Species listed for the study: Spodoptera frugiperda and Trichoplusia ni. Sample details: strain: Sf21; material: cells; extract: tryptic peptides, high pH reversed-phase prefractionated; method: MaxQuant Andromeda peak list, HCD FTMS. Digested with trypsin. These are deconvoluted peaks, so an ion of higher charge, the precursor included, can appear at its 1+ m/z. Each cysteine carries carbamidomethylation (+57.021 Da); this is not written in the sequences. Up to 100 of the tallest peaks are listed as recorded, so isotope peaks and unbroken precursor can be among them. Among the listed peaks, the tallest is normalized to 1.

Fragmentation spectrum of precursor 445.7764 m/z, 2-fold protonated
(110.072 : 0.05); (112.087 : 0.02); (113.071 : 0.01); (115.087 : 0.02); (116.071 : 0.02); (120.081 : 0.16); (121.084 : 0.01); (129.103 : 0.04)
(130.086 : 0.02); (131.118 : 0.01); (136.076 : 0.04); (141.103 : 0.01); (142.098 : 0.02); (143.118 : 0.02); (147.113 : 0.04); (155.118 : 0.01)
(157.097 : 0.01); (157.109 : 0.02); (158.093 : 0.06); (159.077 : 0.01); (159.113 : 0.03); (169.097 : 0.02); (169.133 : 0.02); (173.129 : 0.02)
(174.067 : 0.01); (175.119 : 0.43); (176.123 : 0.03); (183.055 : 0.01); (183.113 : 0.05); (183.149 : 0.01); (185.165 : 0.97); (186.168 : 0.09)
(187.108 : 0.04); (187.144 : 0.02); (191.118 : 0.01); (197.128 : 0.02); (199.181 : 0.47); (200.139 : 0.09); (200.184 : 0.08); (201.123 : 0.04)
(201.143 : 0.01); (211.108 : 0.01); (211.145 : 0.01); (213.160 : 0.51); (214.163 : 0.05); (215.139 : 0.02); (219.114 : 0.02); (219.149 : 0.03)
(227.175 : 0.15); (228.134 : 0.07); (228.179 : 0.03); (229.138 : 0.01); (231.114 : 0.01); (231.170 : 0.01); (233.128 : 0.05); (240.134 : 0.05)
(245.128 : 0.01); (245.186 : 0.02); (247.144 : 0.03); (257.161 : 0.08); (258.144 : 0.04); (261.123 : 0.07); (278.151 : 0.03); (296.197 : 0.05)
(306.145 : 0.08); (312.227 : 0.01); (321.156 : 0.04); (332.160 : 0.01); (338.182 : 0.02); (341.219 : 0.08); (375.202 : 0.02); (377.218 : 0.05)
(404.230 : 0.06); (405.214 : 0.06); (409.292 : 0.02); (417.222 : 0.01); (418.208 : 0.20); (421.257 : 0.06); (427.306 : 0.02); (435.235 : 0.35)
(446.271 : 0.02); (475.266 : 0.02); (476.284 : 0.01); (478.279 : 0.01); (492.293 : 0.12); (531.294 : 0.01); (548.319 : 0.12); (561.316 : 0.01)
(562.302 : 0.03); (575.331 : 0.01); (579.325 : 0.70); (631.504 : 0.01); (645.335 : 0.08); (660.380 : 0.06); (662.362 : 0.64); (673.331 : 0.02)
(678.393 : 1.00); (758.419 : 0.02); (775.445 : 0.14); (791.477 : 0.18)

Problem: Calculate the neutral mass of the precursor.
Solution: It is 889.538 Da, since (m/z − 1.00728) × 2 gives that value.

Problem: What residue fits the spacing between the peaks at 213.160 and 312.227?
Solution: Peak-to-peak difference 99.067; matches valine (V), residue mass 99.068.

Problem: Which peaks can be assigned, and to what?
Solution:
y1 +R	175.119
y3 +FV	421.257
y4 +A	492.293
y5 +S	579.325
y6 +V	678.393
y7 +L	791.477
b2 +VL	213.160
b3 +V	312.227
y1-H2O	157.109
y1-NH3	158.093
y2-NH3	257.161
y3-NH3	404.230
y4-NH3	475.266
y5-H2O	561.316
y5-NH3	562.302
y6-H2O	660.380
a2	185.165
int(SA)	159.077
int(VS-CO)	159.113
int(VS-H2O)	169.097
int(VS)	187.108
int(AF-CO)	191.118
int(AF)	219.114
int(FV-CO)	219.149
int(VSA-H2O)	240.134
int(FV)	247.144
int(VSA)	258.144
int(SAF)	306.145
int(VSAF)	405.214
imm R-NH3	112.087
imm F	120.081
imm F 13C	121.084
y1 13C	176.123
a2 13C	186.168
b2 13C	214.163

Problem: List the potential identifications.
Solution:
1. VLVSAFVR (prob. 0.99)